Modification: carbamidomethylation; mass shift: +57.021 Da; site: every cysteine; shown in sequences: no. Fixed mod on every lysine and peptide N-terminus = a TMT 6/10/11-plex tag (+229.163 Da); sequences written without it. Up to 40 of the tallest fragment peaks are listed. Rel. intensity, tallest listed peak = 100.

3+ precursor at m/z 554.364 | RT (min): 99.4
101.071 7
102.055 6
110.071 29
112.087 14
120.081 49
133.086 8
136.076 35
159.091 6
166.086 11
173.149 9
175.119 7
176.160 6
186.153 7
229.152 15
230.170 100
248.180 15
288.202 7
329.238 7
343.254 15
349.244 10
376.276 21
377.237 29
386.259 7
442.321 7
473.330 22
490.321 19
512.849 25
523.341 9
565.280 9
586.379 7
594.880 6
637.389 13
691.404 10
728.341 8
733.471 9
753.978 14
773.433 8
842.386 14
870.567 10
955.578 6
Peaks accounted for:
120.081,immonium F
230.170,cleaved tag
349.244,a1
376.276,y1
377.237,b1
473.330,y2
490.321,b2
512.849,y5 2+
586.379,y6 2+
594.880,b6 2+
637.389,b3
Peptide call: FIFPPKPK (98%)
Calculated monoisotopic mass: 1660.0685 Da; Explained intensity: 49%; Backbone bonds with an ion: 5 of 7; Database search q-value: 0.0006; Order not shown by the fragments: P4-K6

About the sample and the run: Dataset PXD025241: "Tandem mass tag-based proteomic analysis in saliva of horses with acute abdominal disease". The biological source of the sample is Equus caballus. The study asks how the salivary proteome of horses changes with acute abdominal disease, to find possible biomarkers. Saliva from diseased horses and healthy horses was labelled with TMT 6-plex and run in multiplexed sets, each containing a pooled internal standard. Sample conditions: material: saliva; mixed conditions: acute abdominal disease and healthy horses with pooled internal standard. The protease here was trypsin. The spectra were recorded on Q Exactive Plus.